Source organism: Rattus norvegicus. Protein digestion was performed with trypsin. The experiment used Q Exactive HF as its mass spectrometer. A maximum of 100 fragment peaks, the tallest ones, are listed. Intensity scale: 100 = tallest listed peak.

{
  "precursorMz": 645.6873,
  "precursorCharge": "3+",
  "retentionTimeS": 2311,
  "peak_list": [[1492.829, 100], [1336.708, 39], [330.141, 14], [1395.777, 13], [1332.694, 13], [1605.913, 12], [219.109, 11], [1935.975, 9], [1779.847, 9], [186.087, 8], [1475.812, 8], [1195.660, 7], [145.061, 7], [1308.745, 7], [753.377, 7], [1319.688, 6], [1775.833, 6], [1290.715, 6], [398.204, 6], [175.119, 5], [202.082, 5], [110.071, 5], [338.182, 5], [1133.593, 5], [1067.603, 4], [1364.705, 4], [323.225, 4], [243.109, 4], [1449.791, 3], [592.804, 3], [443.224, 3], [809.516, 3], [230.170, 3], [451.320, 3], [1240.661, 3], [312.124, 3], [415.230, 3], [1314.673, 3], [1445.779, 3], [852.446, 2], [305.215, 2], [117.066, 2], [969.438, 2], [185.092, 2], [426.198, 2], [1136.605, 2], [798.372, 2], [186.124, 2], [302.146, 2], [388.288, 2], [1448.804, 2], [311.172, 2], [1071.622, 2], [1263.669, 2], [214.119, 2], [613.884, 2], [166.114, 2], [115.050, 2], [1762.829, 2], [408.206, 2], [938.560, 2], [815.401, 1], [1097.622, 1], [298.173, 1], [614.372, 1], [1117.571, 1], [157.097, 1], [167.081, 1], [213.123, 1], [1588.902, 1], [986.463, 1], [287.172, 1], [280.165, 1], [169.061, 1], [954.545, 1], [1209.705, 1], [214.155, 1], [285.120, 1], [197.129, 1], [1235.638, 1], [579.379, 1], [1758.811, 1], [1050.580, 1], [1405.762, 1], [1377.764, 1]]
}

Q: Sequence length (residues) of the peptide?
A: The peptide has 15 residues.

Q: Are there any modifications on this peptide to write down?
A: Modified: yes (a TMTpro tag on K14).

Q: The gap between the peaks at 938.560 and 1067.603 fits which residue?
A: With a residue mass of 129.043, glutamate (E) matches the gap of 129.043.

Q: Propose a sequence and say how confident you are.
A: SGGQLPSLQEETTK(+304.21)R
Chance of being right: 99%

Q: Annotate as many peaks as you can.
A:
ion	m/z
y(1)	175.119
y(4)	809.516
y(5)	938.560
y(6)	1067.603
y(7)	1195.660
y(8)	1308.745
y(9)	1395.777
y(10)	1492.829
y(11)	1605.913
b(2)	145.061
b(3)	202.082
b(4)	330.141
b(5)	443.224
y(6)-NH3	1050.580
y(9)-H2O	1377.764
y(10)-NH3	1475.812
b(5)-NH3	426.198
a(2)	117.066
a(4)	302.146
a(5)	415.230
GG internal	115.050
PS-CO internal	157.097
PS-H2O internal	167.081
PS internal	185.092
GQ internal	186.087
GGQ internal	243.109
LPS-H2O internal	280.165
LPS internal	298.173
whole tag	305.215